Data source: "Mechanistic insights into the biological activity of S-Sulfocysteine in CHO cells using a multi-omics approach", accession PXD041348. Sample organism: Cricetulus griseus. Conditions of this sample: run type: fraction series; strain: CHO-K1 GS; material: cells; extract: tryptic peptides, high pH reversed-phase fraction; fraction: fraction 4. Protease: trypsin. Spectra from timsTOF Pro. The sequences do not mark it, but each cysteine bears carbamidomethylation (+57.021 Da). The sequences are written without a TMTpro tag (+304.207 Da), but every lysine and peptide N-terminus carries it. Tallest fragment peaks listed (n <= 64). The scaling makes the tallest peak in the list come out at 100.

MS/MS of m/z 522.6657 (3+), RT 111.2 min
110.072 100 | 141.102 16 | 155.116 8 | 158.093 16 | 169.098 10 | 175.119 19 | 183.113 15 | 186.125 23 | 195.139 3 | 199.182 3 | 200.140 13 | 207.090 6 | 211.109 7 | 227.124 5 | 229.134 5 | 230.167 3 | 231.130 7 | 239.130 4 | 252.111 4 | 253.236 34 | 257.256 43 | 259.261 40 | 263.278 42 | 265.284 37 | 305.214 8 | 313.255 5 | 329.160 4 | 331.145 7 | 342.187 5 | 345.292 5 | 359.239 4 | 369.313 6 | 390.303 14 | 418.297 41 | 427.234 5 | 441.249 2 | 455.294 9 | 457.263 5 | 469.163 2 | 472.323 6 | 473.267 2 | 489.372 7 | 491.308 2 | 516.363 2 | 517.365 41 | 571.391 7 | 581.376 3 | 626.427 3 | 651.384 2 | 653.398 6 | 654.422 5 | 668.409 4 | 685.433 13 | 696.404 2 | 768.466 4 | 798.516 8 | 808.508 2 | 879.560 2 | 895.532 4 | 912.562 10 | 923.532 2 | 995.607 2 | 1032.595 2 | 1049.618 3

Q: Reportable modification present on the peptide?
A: No, nothing to report.

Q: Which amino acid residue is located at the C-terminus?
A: That is arginine (R).

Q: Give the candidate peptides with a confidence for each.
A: LVHNLNVILAR - 99%

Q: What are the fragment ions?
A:
H immonium: 110.072
y1-NH3: 158.093
y1: 175.119
cleaved tag: 305.214
y3: 359.239
a1: 390.303
b1: 418.297
y4-NH3: 455.294
y4: 472.323
a2: 489.372
b2: 517.365
y5: 571.391
a3: 626.427
b3: 654.422
y6-NH3: 668.409
y6: 685.433
b4: 768.466
y7: 798.516
y8-NH3: 895.532
y8: 912.562
y9-NH3: 1032.595
y9: 1049.618

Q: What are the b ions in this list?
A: b1, b2, b3 and b4.